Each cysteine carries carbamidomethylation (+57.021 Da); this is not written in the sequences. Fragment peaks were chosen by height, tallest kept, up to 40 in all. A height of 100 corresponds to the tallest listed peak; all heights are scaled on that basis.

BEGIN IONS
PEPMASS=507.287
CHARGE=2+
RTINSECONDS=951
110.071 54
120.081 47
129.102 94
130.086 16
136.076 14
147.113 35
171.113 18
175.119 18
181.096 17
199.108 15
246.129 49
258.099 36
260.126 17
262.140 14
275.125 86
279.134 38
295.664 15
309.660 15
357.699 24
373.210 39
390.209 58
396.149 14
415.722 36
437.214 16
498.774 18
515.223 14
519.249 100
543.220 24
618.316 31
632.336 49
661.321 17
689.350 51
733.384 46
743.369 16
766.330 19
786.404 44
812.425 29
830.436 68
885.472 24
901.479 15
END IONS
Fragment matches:
129.102 y1-18
120.081 immonium F
786.404 y6
147.113 y1
885.472 y7
498.774 p-17^2
130.086 y1-17
262.140 y2
136.076 immonium Y
Proposed peptide: KVTYFIDK
Est. probability: 0.99
Other candidates: none in contention
Modifications: none | Theoretical neutral mass: 1012.5593 Da | Matched intensity: 23% | Bonds covered: 4 of 7 | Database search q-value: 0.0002 | Stretches of unproven order: T3-I6
Probable co-eluting peptide: HHPFVAPTLEGGTR (3+, m/z 506.93): y1 175.119, b2 275.125, y4 390.209, b4 519.249, b5 618.316, y6 632.336, b6 689.350, y7 733.384, y8 830.436, y9 901.479

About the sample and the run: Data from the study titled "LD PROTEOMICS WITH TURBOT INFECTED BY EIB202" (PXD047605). The sample material stems from Scophthalmus maximus. Liver homogenised in sucrose buffer, lipid droplets purified by ultracentrifugation and washing, proteins extracted; 4D label-free LC-MS/MS on Q Exactive HF. Experimental condition: material: liver lipid droplets; time: 48 hours post-injection; treatment: PBS injection (control). The digest was prepared with trypsin. Instrument and fragmentation method: Q Exactive HF, HCD.